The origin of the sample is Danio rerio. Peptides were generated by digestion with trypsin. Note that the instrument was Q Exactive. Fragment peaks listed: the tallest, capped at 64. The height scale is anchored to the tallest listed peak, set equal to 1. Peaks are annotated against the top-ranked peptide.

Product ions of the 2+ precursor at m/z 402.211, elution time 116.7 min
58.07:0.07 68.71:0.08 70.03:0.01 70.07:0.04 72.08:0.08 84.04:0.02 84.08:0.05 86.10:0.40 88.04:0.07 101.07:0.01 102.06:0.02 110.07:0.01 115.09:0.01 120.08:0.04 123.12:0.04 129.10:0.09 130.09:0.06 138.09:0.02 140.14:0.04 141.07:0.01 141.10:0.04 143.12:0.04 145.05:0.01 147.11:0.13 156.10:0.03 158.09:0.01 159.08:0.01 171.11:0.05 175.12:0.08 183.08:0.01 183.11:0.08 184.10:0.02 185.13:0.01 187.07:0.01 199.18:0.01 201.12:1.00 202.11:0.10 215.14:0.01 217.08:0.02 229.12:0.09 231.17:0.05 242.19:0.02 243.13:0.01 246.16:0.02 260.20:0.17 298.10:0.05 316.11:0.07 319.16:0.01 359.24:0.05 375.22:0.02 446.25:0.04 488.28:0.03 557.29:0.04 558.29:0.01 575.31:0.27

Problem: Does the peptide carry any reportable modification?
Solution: Nope.

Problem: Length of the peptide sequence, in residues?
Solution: 7 residues long.

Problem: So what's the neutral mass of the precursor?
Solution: 802.407 Da, calculated as (m/z − 1.00728) × 2.

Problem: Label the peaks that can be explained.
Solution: 147.11 [y1 +K], 260.20 [y2 +I], 375.22 [y3 +D], 446.25 [y4 +A], 575.31 [y5 +E], 229.12 [b2 +DL], 129.10 [y1-H2O], 130.09 [y1-NH3], 242.19 [y2-H2O], 557.29 [y5-H2O], 558.29 [y5-NH3], 88.04 [a1], 201.12 [a2], 159.08 [int AD-CO], 187.07 [int AD], 215.14 [int LE-CO], 243.13 [int LE], 298.10 [int EAD-H2O], 316.11 [int EAD], 84.04 [Imm-E-H2O], 84.08 [Imm-K-NH3], 86.10 [Imm-L/I], 102.06 [Imm-E]

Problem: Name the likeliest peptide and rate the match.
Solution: {"DLEADIK": "99%"}